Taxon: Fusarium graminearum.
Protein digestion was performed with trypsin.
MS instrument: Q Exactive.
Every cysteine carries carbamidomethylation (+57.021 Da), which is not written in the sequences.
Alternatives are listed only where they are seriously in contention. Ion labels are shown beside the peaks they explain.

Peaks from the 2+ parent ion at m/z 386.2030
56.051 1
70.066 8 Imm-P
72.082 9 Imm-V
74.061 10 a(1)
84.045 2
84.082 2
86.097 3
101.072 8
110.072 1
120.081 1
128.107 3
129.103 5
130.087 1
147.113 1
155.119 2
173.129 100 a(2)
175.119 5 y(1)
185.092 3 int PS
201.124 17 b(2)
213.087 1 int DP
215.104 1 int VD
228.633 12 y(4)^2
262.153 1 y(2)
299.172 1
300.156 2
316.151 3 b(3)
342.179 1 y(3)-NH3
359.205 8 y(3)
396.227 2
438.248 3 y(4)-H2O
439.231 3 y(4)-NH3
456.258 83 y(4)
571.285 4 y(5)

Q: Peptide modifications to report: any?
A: Nope.

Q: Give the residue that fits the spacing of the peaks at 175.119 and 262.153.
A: The distance between the peaks is 87.034, which fits the residue mass of serine (S), 87.032.

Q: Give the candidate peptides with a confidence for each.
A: TVDPPSR (secure)

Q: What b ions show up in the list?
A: b2 and b3.

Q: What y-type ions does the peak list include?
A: y1, y2, y3, y4 and y5.